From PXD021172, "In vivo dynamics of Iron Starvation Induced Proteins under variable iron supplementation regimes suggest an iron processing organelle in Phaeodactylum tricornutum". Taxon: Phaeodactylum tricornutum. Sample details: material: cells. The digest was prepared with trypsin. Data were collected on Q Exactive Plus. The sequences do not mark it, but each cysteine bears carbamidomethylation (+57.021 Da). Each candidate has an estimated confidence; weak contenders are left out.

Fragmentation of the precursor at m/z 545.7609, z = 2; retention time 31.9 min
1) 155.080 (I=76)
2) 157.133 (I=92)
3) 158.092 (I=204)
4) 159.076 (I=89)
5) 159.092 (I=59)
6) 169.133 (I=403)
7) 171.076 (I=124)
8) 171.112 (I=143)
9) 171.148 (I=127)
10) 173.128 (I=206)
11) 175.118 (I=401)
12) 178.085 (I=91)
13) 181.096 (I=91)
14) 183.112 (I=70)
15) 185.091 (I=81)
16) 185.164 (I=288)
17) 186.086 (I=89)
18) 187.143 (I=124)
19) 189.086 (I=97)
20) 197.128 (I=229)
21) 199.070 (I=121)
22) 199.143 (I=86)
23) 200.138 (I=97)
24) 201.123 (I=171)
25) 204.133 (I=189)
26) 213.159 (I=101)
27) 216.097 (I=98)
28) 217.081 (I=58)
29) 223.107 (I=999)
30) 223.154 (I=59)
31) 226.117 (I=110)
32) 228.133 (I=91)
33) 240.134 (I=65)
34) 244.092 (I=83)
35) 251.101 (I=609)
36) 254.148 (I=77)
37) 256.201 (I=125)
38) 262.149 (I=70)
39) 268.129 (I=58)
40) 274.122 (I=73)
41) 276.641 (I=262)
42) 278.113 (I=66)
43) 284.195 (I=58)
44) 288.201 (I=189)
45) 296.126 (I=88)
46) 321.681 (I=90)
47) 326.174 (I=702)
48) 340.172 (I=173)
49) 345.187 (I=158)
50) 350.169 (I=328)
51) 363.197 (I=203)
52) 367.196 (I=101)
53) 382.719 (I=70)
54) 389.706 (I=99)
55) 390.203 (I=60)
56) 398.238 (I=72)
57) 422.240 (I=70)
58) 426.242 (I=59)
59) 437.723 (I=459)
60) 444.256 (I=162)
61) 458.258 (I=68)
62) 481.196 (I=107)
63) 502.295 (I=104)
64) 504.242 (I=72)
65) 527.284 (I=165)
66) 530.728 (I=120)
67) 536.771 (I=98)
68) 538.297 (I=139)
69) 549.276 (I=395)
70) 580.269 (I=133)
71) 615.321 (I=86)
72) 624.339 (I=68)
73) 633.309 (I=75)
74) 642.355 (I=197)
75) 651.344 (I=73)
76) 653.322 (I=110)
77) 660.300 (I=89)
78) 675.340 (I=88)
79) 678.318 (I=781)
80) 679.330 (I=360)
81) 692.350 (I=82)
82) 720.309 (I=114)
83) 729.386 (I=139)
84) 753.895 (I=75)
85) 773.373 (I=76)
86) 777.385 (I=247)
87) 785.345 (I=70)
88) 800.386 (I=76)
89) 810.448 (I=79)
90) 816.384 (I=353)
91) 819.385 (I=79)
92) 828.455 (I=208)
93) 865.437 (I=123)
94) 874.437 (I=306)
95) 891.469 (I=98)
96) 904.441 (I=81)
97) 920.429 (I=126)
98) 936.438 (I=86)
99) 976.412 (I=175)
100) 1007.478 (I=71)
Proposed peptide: ESPVEWTSR, probability 0.99
Modified residues: none; Molecular formula: C47H71N13O17; Monoisotopic mass: 1089.5091 Da; Organism: Phaeodactylum tricornutum; Precursor neutral mass: 1089.507 Da; Residues whose order the peaks leave open: E1-S2
Matched peaks:
175.118: y1
262.149: y2
363.197: y3
549.276: y4
678.318: y5
777.385: y6
874.437: y7
437.723: y7 2+
217.081: b2
158.092: y1-NH3
345.187: y3-H2O
199.070: b2-H2O
296.126: b3-H2O
189.086: a2
159.092: imm(W)